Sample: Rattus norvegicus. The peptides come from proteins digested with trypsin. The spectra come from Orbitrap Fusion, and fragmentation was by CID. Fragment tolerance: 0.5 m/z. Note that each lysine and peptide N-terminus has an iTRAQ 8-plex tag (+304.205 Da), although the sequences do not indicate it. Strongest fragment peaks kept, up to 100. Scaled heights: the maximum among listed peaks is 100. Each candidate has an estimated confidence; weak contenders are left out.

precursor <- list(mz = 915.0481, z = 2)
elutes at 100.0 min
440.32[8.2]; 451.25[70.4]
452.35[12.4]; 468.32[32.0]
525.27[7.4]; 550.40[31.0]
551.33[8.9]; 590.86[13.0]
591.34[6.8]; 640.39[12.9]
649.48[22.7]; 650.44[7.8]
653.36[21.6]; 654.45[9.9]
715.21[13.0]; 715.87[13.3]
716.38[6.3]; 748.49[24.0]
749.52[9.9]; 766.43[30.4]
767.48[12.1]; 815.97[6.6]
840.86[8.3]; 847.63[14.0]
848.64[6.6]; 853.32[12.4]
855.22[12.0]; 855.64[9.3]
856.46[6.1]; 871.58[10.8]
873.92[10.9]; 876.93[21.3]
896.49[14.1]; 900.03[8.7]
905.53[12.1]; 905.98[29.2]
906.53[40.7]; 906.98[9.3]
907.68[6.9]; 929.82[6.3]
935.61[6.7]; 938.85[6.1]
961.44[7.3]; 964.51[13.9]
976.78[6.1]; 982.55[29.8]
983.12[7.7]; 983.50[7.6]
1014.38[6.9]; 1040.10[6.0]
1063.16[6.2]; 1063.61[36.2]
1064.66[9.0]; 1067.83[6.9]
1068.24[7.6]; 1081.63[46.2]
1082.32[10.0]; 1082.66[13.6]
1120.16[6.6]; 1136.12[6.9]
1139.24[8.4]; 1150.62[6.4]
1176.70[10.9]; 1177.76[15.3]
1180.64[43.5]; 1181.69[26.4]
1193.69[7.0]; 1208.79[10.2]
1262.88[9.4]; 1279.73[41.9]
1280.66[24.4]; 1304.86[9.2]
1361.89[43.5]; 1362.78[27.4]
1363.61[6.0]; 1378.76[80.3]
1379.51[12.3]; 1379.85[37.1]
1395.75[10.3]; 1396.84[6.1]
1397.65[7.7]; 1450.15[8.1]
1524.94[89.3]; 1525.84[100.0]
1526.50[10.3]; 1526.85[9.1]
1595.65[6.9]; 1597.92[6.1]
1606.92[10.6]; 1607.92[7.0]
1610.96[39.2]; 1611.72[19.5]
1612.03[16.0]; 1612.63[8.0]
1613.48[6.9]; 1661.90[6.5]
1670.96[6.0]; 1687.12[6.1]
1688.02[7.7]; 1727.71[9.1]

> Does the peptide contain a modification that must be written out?
No modification to report.

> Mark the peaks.
451.25	y1
550.40	y2
649.48	y3
748.49	y4
847.63	y5
976.78	y6
1063.61	y7
1176.70	y8
1304.86	y9
1361.89	y10
468.32	b1
525.27	b2
653.36	b3
766.43	b4
982.55	b6
1081.63	b7
1180.64	b8
1279.73	b9
1378.76	b10
964.51	b6-H2O
440.32	a1
906.53	parent-H2O++
452.35	y1 isotope
551.33	y2 isotope
650.44	y3 isotope
654.45	b3 isotope
767.48	b4 isotope
848.64	y5 isotope
1064.66	y7 isotope
1181.69	b8 isotope
1280.66	b9 isotope
1362.78	y10 isotope

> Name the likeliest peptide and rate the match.
YGQISEVVVVK (0.99)

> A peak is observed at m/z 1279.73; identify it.
The m/z 1279.73 peak is b9, meaning the first 9 residues (YGQISEVVV), charge 1+.

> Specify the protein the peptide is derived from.
Cold-inducible RNA-binding protein (Cirbp, P60825), residues 29 to 39.

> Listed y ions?
y1, y2, y3, y4, y5, y6, y7, y8, y9 and y10.